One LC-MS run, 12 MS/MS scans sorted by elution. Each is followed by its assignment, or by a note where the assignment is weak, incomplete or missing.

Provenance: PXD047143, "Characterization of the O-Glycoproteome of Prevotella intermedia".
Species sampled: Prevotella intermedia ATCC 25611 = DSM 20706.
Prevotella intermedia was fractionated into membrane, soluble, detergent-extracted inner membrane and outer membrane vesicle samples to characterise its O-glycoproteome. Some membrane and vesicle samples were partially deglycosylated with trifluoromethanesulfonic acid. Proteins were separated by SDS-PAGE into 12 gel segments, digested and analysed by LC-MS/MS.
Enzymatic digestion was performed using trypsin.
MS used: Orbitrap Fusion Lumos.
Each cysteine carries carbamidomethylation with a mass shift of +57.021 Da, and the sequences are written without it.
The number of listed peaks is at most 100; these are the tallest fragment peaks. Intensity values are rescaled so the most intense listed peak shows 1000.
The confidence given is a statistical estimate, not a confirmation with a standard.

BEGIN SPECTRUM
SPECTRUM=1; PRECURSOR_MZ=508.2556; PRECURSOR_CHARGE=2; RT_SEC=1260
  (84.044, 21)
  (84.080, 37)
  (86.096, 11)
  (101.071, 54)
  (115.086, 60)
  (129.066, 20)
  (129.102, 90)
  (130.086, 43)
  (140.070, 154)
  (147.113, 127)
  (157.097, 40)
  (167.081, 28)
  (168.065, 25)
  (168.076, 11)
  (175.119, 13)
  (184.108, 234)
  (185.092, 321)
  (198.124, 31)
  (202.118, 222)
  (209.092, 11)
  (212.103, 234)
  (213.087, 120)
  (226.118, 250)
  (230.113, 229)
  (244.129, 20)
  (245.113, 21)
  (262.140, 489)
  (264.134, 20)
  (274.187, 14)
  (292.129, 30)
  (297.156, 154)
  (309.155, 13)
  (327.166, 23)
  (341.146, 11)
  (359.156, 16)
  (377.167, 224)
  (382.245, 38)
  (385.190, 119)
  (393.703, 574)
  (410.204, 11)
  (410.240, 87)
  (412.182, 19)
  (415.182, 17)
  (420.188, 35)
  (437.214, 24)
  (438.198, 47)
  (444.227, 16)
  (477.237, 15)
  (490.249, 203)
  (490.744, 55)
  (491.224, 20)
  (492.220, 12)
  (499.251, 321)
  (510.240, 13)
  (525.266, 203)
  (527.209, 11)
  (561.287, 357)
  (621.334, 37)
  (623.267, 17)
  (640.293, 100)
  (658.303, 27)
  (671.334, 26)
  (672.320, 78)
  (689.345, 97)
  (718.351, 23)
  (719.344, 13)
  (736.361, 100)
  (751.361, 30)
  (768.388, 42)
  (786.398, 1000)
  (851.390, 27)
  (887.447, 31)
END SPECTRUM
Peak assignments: 786.398 is y7+, 393.703 is y7++, 262.140 is y2+, 561.287 is y5+, 499.251 is precursor-H2O++, 226.118 is internal-PQ, 212.103 is b2-H2O+, 230.113 is b2+, 377.167 is y3+, 202.118 is a2+, 490.249 is y4+, 525.266 is internal-PQAID, 297.156 is internal-PQA, 147.113 is y1+, 213.087 is b2-NH3+, 385.190 is y7-NH3++, 640.293 is internal-PQAIDD, 736.361 is b7-H2O+, 689.345 is y6+, 129.102 is y1-H2O+, 410.240 is internal-PQAI, 672.320 is y6-NH3+, 101.071 is a1+, 438.198 is b4-NH3+, 130.086 is y1-NH3+, 768.388 is y7-H2O+, 84.080 is immonium K-NH3, 621.334 is b6-H2O+, 887.447 is y8+, 198.124 is internal-PQ-CO, 851.390 is b8-H2O+, 671.334 is y6-H2O+, 437.214 is b4-H2O+, 327.166 is b3+, 84.044 is immonium Q-NH3, 245.113 is y2-NH3+, 244.129 is y2-H2O+, 415.182 is internal-AIDD, 444.227 is y8++, 359.156 is y3-H2O+, 309.155 is b3-H2O+, 86.096 is immonium L/I
Plausible peptides: {"QTPQAIDDK": "99%"}

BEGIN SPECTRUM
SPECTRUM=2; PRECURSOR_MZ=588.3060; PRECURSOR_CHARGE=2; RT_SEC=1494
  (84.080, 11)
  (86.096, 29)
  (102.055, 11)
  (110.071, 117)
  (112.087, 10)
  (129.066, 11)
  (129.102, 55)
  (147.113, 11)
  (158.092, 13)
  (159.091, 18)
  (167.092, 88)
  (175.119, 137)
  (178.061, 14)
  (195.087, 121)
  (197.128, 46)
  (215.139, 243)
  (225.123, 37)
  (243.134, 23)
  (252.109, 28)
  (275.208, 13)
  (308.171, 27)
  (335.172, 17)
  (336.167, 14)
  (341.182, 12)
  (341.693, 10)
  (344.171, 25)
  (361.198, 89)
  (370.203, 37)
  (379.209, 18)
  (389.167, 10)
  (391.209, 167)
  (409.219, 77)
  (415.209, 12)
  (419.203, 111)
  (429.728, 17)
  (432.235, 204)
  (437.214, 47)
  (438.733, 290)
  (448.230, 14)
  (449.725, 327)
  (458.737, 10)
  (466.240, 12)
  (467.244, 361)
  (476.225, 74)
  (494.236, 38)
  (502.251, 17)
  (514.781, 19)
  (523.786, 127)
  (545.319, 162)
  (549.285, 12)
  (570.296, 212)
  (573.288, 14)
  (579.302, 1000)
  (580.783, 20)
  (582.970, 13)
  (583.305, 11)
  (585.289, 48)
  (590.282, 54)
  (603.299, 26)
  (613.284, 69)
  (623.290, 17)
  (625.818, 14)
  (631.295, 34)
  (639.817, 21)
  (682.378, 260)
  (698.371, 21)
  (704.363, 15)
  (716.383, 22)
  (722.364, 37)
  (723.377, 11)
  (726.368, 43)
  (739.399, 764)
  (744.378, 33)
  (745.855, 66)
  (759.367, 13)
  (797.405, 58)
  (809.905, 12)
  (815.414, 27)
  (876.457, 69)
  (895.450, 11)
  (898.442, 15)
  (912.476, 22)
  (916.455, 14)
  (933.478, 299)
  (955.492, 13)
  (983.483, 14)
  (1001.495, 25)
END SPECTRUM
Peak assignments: 579.302 is precursor-H2O++, 739.399 is y6+, 467.244 is y8++, 933.478 is y8+, 438.733 is y7++, 682.378 is y5+, 215.139 is a2+, 432.235 is y3+, 545.319 is y4+, 175.119 is y1+, 523.786 is y9++, 195.087 is internal-GH, 110.071 is immonium H, 419.203 is b4-H2O+, 361.198 is y2+, 167.092 is internal-GH-CO, 409.219 is a4+, 476.225 is b5-H2O+, 613.284 is b6-H2O+, 876.457 is y7+, 797.405 is b8-H2O+, 437.214 is b4+, 726.368 is b7-H2O+, 494.236 is b5+, 225.123 is b2-H2O+, 370.203 is y6++, 631.295 is b6+, 744.378 is b7+, 86.096 is immonium L/I, 252.109 is internal-GHG, 815.414 is b8+, 308.171 is internal-IGH, 603.299 is a6+, 344.171 is y2-NH3+, 1001.495 is b9+, 243.134 is b2+, 716.383 is a7+, 159.091 is immonium W, 379.209 is internal-GHLA, 916.455 is y8-NH3+, 983.483 is b9-H2O+, 158.092 is y1-NH3+, 466.240 is a5+, 415.209 is y3-NH3+, 102.055 is a1+, 341.693 is y5++, 112.087 is immonium R-NH3, 389.167 is internal-GHGH
Plausible peptides: {"EIGHGHLAWR": "99%"}

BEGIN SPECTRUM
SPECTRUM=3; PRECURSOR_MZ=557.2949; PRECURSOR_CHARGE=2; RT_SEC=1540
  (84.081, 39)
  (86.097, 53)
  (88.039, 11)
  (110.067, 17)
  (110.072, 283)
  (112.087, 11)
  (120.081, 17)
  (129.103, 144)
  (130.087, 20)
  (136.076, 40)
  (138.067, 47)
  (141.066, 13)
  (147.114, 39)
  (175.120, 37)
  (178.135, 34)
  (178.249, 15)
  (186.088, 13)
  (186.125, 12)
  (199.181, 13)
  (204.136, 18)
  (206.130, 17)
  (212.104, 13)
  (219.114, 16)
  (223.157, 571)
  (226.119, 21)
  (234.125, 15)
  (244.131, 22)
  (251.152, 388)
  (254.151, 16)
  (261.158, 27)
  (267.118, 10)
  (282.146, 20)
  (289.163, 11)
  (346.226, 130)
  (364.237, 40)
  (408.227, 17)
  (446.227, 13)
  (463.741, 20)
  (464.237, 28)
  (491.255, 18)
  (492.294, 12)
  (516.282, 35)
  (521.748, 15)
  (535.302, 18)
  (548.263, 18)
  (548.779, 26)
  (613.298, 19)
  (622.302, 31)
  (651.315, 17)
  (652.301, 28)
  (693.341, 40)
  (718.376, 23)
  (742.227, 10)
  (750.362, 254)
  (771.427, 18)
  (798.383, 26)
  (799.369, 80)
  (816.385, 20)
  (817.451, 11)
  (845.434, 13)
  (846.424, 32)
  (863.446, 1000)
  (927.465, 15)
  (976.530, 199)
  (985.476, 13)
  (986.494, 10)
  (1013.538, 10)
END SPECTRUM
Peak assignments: 863.446 is y8+, 223.157 is a2+, 251.152 is b2+, 110.072 is immonium H, 750.362 is y7+, 976.530 is y9+, 346.226 is b3-H2O+, 86.097 is immonium L/I, 364.237 is b3+, 693.341 is y6+, 175.120 is y1+, 846.424 is y8-NH3+, 622.302 is y5+, 548.779 is precursor-NH3++, 491.255 is y4+, 845.434 is y8-H2O+, 492.294 is b5+, 289.163 is y2+, 112.087 is immonium R-NH3
Plausible peptides: {"HILGAMTTNR": "99%"}

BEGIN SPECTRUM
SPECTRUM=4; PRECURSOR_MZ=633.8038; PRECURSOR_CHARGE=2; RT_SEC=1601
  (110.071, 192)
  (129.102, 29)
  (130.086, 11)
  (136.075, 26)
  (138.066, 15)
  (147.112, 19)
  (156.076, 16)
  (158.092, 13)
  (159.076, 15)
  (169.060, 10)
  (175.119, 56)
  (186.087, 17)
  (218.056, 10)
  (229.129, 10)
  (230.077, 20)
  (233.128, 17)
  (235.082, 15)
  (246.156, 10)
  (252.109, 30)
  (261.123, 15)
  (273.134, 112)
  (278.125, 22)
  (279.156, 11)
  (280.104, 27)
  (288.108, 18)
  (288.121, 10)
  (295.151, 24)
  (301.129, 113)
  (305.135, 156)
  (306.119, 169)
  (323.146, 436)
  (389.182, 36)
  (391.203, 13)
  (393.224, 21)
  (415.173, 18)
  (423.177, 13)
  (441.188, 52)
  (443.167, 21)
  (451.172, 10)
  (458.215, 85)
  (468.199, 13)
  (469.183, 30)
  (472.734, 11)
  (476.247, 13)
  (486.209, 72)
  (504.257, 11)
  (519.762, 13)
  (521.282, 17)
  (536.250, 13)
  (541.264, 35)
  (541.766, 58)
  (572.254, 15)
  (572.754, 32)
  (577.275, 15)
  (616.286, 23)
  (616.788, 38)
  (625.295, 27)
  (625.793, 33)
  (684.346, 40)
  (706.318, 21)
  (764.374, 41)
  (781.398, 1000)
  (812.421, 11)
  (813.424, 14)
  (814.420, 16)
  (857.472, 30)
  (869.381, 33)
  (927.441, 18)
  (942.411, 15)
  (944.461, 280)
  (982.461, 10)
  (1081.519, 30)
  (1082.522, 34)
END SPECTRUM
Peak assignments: 781.398 is y6+, 323.146 is b3+, 944.461 is y7+, 110.071 is immonium H, 306.119 is b3-NH3+, 305.135 is b3-H2O+, 301.129 is internal-HY, 273.134 is internal-HY-CO, 458.215 is a4+, 486.209 is b4+, 175.119 is y1+, 764.374 is y6-NH3+, 684.346 is y5+, 389.182 is internal-PYQ, 541.264 is y8++, 1082.522 is y8+ isotope, 625.793 is precursor-NH3++ isotope, 252.109 is internal-NH, 1081.519 is y8+, 469.183 is b4-NH3+, 625.295 is precursor-NH3++, 136.075 is immonium Y, 295.151 is a3+, 393.224 is y3+, 927.441 is y7-NH3+, 415.173 is internal-NHY, 521.282 is y4+, 186.087 is b2+, 233.128 is internal-YP-CO, 261.123 is internal-YP, 536.250 is internal-PYQF, 158.092 is a2+, 468.199 is b4-H2O+, 391.203 is y6++, 472.734 is y7++, 504.257 is y4-NH3+, 246.156 is y2+, 229.129 is y2-NH3+, 169.060 is b2-NH3+
Plausible peptides: {"ANHYPYQFAR": "99%"}

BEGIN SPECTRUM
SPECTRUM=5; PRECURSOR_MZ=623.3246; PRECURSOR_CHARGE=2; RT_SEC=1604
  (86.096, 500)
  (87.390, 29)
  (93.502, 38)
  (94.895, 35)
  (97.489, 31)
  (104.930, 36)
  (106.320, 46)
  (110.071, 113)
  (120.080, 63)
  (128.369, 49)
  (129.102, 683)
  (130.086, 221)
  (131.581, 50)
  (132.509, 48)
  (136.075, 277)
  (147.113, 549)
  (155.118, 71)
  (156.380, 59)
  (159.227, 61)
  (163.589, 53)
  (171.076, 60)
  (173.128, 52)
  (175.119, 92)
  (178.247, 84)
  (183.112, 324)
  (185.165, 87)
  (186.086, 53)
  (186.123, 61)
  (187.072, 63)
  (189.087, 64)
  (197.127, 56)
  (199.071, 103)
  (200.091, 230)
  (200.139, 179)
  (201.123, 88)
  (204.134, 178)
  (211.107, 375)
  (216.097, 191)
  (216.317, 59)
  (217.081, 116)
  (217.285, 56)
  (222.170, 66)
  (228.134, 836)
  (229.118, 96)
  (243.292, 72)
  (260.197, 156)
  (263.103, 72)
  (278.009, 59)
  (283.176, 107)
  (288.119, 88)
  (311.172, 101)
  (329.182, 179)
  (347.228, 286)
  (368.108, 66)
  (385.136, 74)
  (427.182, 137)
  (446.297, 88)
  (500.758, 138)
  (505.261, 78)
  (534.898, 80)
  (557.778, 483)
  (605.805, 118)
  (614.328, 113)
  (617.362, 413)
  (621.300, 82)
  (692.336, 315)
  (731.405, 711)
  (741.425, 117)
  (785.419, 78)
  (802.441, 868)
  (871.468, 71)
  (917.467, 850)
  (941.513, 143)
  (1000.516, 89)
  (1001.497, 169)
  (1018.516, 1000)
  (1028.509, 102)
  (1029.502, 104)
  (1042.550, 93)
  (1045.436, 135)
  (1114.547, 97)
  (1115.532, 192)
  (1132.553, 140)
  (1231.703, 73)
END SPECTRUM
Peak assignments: 1018.516 is y10+, 802.441 is y8+, 917.467 is y9+, 228.134 is b2+, 731.405 is y7+, 129.102 is y1-H2O+, 147.113 is y1+, 86.096 is immonium L/I, 557.778 is y11-H2O++, 617.362 is y6+, 211.107 is b2-NH3+, 183.112 is internal-SI-H2O, 347.228 is y3+, 130.086 is y1-NH3+, 1115.532 is y11-NH3+, 216.097 is internal-NT, 329.182 is b3+, 200.139 is a2+, 1001.497 is y10-NH3+, 260.197 is y2+, 1132.553 is y11+, 500.758 is y10-H2O++, 427.182 is b4-NH3+, 217.081 is internal-TD, 199.071 is internal-TD-H2O, 311.172 is b3-H2O+, 1114.547 is y11-H2O+, 446.297 is y4+, 201.123 is internal-SI, 288.119 is internal-TDA, 785.419 is y8-NH3+, 189.087 is internal-TD-CO, 187.072 is internal-DA, 186.086 is internal-AN, 173.128 is internal-SI-CO
Plausible peptides: {"LNTDANGNVSIK": "99%"}

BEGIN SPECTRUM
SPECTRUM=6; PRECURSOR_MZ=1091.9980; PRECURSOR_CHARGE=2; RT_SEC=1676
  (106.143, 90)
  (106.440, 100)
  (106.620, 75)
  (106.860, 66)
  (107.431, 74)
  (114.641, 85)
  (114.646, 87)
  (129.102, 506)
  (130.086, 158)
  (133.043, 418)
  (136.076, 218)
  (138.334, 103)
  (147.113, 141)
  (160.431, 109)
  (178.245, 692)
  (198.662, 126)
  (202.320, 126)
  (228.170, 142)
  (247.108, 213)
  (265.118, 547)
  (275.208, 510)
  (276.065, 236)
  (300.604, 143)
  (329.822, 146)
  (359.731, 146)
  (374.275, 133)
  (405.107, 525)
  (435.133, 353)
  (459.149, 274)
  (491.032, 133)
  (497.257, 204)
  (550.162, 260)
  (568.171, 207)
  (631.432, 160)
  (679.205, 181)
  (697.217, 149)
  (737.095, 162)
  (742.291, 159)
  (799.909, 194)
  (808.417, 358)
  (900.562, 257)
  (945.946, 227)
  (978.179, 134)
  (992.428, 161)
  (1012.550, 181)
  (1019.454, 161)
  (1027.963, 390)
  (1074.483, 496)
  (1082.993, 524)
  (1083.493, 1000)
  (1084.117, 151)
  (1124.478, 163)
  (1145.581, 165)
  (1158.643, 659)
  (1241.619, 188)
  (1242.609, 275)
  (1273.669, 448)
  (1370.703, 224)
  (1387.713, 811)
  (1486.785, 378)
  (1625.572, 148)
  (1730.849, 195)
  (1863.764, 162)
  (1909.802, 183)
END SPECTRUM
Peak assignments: 1083.493 is precursor-NH3++, 1387.713 is y11+, 1158.643 is y9+, 265.118 is a2+, 405.107 is internal-CDE, 1082.993 is precursor-H2O++, 275.208 is y2+, 129.102 is y1-H2O+, 1273.669 is y10+, 133.043 is immonium C(cam), 1486.785 is y12+, 808.417 is y13++, 435.133 is b3-H2O+, 550.162 is b4-H2O+, 900.562 is y7+, 276.065 is internal-CD, 945.946 is y15++, 136.076 is immonium Y, 568.171 is b4+, 1730.849 is y14+, 799.909 is y13-NH3++, 679.205 is b5-H2O+, 130.086 is y1-NH3+, 697.217 is b5+, 228.170 is internal-VK, 147.113 is y1+, 374.275 is y3+
Plausible peptides: {"EYCDEVNDEELREQVKK": "99%"}

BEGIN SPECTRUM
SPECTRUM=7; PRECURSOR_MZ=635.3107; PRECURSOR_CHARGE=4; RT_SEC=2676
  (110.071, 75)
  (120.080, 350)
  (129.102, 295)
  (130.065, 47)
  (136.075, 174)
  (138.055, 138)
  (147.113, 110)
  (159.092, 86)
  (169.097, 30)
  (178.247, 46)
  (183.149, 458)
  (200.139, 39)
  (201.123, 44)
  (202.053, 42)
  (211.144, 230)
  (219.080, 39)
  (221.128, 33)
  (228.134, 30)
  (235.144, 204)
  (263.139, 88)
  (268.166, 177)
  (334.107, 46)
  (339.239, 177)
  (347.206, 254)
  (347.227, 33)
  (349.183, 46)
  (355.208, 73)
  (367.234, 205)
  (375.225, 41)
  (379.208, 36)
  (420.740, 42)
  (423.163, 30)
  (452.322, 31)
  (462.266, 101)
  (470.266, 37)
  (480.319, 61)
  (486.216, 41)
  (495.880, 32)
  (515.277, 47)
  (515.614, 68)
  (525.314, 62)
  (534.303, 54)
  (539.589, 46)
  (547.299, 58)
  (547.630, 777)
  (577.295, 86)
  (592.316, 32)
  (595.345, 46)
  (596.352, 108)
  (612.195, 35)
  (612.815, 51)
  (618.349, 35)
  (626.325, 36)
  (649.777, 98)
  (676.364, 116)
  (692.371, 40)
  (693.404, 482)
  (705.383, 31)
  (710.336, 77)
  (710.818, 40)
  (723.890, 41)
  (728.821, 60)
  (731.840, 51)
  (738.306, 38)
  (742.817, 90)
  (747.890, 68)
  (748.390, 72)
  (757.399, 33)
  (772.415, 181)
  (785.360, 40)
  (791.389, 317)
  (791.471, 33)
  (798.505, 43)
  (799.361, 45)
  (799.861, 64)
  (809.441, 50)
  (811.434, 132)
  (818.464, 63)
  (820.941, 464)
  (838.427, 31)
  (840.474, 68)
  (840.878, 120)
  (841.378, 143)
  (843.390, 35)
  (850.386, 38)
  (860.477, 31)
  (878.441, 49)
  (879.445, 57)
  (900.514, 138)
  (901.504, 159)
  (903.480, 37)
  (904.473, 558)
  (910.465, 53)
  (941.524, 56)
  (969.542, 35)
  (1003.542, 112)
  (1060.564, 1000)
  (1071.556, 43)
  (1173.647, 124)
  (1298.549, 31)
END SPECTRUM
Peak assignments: 693.404 is y7+, 120.080 is immonium F, 129.102 is y1-H2O+, 347.206 is y7++, 136.075 is immonium Y, 841.378 is b14-H2O++ isotope, 840.878 is b14-H2O++, 147.113 is y1+, 596.352 is y6+, 649.777 is b11++, 742.817 is b12++, 159.092 is immonium W, 110.071 is immonium H, 355.208 is y3+, 840.474 is y8+, 799.861 is b13++ isotope, 525.314 is y5+, 547.299 is internal-PAGIHA, 941.524 is y9+, 334.107 is b3+, 799.361 is b13++, 201.123 is y2-NH3+, 420.740 is y8++, 219.080 is b2+, 200.139 is y2-H2O+, 379.208 is internal-AGIH, 612.195 is b5+, 1298.549 is b11+
Plausible peptides: {"AM(ox)DYDIIHAHDWLTFPAGIHAK": "99%"}

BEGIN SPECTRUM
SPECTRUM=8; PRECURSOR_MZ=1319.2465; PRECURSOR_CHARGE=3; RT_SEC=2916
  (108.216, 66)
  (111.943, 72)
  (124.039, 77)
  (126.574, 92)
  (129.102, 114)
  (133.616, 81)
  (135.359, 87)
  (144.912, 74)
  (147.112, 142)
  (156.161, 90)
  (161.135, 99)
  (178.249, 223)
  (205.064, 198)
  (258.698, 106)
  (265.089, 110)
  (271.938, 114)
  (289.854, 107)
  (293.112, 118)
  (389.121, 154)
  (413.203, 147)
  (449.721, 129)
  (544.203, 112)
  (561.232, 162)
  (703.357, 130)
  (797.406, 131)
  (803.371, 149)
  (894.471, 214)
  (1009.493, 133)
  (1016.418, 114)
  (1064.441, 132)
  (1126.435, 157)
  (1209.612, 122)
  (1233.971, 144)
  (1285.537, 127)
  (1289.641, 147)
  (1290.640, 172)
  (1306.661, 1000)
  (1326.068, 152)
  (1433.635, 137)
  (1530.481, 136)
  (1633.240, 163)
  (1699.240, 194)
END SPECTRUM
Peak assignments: 1306.661 is y12+, 894.471 is y8+, 205.064 is b2+, 1290.640 is y12-NH3+ isotope, 561.232 is b5+, 1289.641 is y12-NH3+, 413.203 is internal-PSID, 147.112 is y1+, 1009.493 is y9+, 1209.612 is y11+, 129.102 is y1-H2O+, 544.203 is b5-NH3+
Plausible peptides: {"GM(ox)ENLNTSEVTNMSHMFNHCDALPSIDLSNFNTAK": "60%", "none of these": "40%"}

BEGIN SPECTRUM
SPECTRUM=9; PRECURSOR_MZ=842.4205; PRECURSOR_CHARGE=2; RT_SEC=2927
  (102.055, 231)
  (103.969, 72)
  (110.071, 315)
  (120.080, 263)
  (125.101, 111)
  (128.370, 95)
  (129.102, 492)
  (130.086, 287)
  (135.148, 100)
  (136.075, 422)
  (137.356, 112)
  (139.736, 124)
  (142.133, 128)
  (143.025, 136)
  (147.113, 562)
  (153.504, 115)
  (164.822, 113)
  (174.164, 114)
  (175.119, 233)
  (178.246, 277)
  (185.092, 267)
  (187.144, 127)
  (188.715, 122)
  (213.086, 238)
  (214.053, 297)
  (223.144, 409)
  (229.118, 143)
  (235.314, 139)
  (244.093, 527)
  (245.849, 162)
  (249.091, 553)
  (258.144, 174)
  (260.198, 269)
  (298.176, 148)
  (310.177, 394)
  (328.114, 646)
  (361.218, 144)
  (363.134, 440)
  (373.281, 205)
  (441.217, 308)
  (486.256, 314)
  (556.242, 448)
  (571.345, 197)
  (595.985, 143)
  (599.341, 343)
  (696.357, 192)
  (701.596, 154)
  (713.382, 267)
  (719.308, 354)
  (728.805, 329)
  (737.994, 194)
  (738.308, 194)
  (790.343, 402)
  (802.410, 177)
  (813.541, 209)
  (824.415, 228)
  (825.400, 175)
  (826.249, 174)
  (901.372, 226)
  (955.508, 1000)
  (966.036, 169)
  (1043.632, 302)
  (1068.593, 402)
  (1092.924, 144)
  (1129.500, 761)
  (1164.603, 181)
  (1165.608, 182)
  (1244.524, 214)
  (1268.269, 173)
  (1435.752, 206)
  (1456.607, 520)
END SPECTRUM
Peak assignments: 147.113 is y1+, 249.091 is b2+, 129.102 is y1-H2O+, 363.134 is b3+, 1043.632 is y9+, 130.086 is y1-NH3+, 260.198 is y2+, 185.092 is b2-CH4SO+, 102.055 is immonium E, 813.541 is y7+, 1435.752 is y12+, 373.281 is y3+
Plausible peptides: {"TM(ox)NMM(ox)TEVDILLIK": "80%", "TM(ox)NM(ox)MTEVDILLIK": "20%"}
These differ only in where the modification sits.
Likely interfering peptide: KEDLLNEIIPDDPNQAYDMYK (3+), giving 258.144 is b2+, 310.177 is y2+, 441.217 is y3+, 486.256 is b4+, 556.242 is y4+, 599.341 is b5+, 713.382 is b6+, 719.308 is y5+, 790.343 is y6+, 955.508 is b8+, 1068.593 is b9+, 1129.500 is y9+, 1244.524 is y10+, 1456.607 is y12+

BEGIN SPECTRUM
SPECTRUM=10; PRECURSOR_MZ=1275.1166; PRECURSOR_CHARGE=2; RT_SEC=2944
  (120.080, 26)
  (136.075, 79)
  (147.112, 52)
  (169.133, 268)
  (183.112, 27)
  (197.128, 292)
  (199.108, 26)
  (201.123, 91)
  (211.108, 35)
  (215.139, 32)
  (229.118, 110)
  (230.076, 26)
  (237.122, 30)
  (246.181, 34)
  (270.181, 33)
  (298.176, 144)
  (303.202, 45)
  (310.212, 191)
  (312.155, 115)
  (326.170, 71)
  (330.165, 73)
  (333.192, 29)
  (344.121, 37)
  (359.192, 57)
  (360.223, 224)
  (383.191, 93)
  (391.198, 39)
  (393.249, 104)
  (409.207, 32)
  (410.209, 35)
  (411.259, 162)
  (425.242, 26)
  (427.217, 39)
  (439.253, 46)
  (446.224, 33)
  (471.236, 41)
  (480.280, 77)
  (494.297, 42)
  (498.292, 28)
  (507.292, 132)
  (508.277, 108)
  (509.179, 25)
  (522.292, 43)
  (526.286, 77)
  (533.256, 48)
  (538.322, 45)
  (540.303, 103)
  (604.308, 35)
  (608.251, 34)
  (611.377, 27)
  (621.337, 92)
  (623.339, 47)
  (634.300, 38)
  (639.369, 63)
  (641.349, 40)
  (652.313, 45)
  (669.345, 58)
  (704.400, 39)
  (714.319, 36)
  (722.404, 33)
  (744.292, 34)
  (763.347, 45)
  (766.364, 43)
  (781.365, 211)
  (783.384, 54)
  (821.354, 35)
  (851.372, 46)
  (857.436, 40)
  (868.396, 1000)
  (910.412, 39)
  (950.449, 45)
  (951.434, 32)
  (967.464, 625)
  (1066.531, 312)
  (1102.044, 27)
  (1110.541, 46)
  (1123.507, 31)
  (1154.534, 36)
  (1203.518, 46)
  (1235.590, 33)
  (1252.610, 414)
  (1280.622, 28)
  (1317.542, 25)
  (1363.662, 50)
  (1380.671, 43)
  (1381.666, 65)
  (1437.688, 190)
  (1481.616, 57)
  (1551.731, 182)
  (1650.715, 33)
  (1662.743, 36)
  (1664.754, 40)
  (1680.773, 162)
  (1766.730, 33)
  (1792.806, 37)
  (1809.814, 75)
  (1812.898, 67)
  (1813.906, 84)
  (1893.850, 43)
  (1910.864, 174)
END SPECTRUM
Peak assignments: 868.396 is y8+, 967.464 is y9+, 1252.610 is y11+, 1066.531 is y10+, 197.128 is internal-PV, 169.133 is internal-PV-CO, 360.223 is y4+, 781.365 is y7+, 310.212 is internal-PVL, 1437.688 is y13+, 1551.731 is y14+, 1910.864 is y17+, 411.259 is internal-TPVL, 1680.773 is y15+, 298.176 is internal-VTP, 507.292 is y5+, 312.155 is b3-H2O+, 229.118 is b2+, 508.277 is b5-H2O+, 540.303 is internal-PVLTE, 621.337 is y6+, 201.123 is a2+, 526.286 is b5+, 1809.814 is y16+, 330.165 is b3+, 1381.666 is y12+ isotope, 639.369 is b6+, 669.345 is internal-PVLTEE, 147.112 is y1+, 851.372 is y8-NH3+, 1110.541 is y20++, 303.202 is y3+, 1893.850 is y17-NH3+, 1380.671 is y12+, 471.236 is internal-GQWV, 427.217 is b4+, 1792.806 is y16-NH3+, 211.108 is b2-H2O+, 604.308 is y6-NH3+, 246.181 is y2+, 1235.590 is y11-NH3+, 722.404 is b7-H2O+, 215.139 is internal-LT, 409.207 is b4-H2O+, 498.292 is a5+, 611.377 is a6+, 120.080 is immonium F, 199.108 is internal-TP, 509.179 is internal-SCNF
Plausible peptides: {"EVTPVLTEENGQWVVSCNFGGVK": "99%"}
Likely interfering peptide: INDGGYYDGLYDEYFETSSPDK (2+), giving 359.192 is y3+, 446.224 is y4+, 533.256 is y5+, 634.300 is y6+, 763.347 is y7+, 910.412 is y8+, 1317.542 is y11+, 1650.715 is y14+

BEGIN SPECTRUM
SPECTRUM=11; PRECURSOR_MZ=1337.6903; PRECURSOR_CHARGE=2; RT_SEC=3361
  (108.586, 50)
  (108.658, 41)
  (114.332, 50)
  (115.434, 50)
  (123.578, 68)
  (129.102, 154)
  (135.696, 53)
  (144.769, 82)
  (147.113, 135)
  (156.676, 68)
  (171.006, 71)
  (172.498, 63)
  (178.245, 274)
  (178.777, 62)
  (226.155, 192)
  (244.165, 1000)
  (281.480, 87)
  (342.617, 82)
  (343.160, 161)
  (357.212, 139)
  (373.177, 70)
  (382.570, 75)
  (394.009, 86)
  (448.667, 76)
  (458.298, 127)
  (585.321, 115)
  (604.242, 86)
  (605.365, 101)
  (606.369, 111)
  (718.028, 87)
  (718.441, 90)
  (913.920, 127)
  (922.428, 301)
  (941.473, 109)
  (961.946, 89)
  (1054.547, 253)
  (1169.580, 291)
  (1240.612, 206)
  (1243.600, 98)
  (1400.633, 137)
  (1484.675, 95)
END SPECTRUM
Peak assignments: 244.165 is y2+, 922.428 is b16++, 1169.580 is b10+, 1054.547 is b9+, 1240.612 is b11+, 226.155 is y2-H2O+, 343.160 is internal-LDN, 129.102 is y1-H2O+, 357.212 is b3+, 1400.633 is b12+, 147.113 is y1+, 913.920 is b16-NH3++, 458.298 is y4+, 585.321 is b5+, 941.473 is b8+, 605.365 is y5+, 1484.675 is b13-NH3+, 718.441 is y6+
Plausible peptides: {"KLDLDNNQLDACTINDILFTIPK": "99%"}

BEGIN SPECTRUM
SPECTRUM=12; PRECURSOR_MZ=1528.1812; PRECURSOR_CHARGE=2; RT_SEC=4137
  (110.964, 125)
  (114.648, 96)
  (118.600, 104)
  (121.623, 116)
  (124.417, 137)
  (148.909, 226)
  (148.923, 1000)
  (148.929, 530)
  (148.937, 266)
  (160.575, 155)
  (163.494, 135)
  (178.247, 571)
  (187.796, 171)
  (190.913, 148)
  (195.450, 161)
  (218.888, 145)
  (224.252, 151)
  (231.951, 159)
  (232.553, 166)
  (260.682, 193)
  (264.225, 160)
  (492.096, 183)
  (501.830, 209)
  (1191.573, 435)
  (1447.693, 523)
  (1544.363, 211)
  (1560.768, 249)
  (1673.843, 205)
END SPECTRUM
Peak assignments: 1447.693 is y13+, 1191.573 is y11+, 1560.768 is y14+, 1673.843 is y15+
Plausible peptides: {"DNEVNDM(ox)MATMNLIQQGFAEINAAENR": "20%", "DNEVNDMM(ox)ATMNLIQQGFAEINAAENR": "20%", "DNEVNDMMATM(ox)NLIQQGFAEINAAENR": "15%", "none of these": "45%"}
These differ only in where the modification sits.